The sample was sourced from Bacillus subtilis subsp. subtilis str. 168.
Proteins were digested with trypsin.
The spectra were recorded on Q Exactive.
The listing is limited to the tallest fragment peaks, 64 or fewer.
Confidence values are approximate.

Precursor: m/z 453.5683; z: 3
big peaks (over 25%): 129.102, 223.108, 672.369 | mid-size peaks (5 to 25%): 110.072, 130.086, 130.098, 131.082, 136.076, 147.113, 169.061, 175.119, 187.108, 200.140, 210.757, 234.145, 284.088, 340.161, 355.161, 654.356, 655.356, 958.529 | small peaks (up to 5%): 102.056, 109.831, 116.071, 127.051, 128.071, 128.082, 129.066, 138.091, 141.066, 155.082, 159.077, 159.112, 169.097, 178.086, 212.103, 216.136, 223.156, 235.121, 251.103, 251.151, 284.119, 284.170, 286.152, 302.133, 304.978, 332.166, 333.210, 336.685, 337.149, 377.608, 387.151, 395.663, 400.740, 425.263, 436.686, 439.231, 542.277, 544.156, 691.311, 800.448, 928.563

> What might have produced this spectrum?
* EGDVSAKPNQVSK [99%]

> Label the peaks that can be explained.
102.056 a1, 129.102 y1-H2O, 130.086 y1-NH3, 147.113 y1, 159.077 a2, 169.061 b2-H2O, 216.136 y2-H2O, 234.145 y2, 284.088 b3-H2O, 302.133 int(DVS), 333.210 y3, 336.685 y6++, 340.161 int(PNQ), 400.740 y7++, 439.231 int(PNQV), 654.356 y6-H2O, 672.369 y6, 800.448 y7, 958.529 y9

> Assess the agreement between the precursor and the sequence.
From the calculated m/z, 453.5685, an error of -0.5 ppm follows.

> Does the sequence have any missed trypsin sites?
No missed sites.